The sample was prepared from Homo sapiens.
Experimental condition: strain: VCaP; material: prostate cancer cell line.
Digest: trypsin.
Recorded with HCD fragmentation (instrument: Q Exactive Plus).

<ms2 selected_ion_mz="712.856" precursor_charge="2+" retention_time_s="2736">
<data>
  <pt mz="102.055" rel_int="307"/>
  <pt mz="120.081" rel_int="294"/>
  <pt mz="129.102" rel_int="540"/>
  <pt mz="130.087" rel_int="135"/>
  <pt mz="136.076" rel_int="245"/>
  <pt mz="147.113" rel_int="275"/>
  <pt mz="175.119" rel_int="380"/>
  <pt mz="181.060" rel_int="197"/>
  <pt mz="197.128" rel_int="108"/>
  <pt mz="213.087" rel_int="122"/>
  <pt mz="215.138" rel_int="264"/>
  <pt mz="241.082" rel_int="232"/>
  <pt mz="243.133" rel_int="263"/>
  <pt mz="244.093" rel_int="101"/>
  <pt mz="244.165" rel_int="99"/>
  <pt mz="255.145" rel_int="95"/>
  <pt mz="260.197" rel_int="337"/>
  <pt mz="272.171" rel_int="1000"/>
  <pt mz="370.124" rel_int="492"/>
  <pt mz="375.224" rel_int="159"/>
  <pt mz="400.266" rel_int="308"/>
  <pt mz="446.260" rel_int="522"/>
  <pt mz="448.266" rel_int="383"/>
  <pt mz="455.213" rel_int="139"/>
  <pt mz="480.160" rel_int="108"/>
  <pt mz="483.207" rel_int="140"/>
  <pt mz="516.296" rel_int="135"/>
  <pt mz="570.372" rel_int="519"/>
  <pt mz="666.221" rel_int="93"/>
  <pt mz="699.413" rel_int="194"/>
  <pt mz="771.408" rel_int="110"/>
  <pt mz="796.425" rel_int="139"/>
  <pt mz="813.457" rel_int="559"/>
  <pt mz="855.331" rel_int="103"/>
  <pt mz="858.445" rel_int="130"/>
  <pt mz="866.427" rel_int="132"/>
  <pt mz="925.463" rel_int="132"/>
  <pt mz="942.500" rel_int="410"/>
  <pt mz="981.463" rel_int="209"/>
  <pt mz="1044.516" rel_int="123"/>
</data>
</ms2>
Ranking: {"(pyro)-QEELENEGLKPR": "confident, 99%"}
Matched intensity: 56% | Backbone bonds with an ion: 9 of 11 | Protein's organism: Homo sapiens | Residues whose order the peaks leave open: Q1-E2, G8-L9
Fragment matches:
| m/z | ion |
|---|---|
| 272.171 | y2 |
| 813.457 | y7 |
| 570.372 | y5 |
| 370.124 | b3 |
| 942.500 | y8 |
| 175.119 | y1 |
| 400.266 | y3 |
| 102.055 | imm(E) |
| 215.138 | internal EL-CO |
| 243.133 | internal EL |
| 241.082 | b2 |
| 699.413 | y6 |
| 483.207 | b4 |
| 455.213 | a4 |
| 796.425 | y7-NH3 |
| 213.087 | a2 |
| 855.331 | b7 |
| 244.093 | internal EN |
| 255.145 | y2-NH3 |